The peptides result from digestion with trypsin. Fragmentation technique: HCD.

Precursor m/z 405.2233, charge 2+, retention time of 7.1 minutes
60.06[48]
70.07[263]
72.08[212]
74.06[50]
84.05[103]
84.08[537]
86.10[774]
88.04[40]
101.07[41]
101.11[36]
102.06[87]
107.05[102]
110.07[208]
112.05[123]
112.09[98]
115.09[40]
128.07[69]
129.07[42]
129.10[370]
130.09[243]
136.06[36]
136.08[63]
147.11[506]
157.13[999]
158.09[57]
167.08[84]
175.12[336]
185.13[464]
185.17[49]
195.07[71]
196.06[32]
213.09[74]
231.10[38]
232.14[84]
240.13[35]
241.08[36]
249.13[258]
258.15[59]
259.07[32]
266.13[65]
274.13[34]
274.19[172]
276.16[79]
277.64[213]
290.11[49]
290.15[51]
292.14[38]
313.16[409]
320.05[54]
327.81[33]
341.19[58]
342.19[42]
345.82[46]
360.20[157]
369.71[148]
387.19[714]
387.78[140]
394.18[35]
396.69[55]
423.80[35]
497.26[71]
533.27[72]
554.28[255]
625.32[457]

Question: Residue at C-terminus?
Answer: Arginine (R)

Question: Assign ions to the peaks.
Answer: 157.13 a2; 86.10 imm(L/I); 185.13 b2; 625.32 y6; 313.16 y6²⁺; 175.12 y1; 249.13 y4²⁺; 554.28 y5; 277.64 y5²⁺; 110.07 imm(H); 360.20 y3; 369.71 y7²⁺; 84.05 imm(Q-NH3); 112.09 imm(R-NH3); 232.14 y2; 497.26 y4; 266.13 HQ internal; 158.09 y1-NH3; 129.07 AG internal; 101.07 imm(Q); 394.18 AGHQ internal

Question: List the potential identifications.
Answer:
1. ALAGHQGR (prob. 99%)

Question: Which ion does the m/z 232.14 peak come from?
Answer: The ion y2 accounts for m/z 232.14: the last 2 residues (GR), charge 1+.

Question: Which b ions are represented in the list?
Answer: b2.

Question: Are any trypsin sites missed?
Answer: The peptide contains none.

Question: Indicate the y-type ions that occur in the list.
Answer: y1, y2, y3, y4, y5, y6 and y7.